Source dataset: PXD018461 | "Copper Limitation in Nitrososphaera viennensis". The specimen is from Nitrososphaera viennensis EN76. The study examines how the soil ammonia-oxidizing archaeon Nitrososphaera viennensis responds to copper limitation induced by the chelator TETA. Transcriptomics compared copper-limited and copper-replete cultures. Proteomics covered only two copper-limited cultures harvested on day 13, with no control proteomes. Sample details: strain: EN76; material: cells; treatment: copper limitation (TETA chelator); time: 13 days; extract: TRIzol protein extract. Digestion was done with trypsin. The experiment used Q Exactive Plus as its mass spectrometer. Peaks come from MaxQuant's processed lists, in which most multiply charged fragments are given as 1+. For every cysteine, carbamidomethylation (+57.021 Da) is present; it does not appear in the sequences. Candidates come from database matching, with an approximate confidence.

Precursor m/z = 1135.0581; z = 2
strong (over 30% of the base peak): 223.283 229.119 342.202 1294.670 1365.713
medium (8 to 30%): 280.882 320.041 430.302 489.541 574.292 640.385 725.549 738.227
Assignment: DLLAGESSMAGGYDLMDIVALK - low
Fragment assignments: 229.119 (b2), 342.202 (b3), 430.302 (y4), 1294.670 (y12), 1365.713 (y13)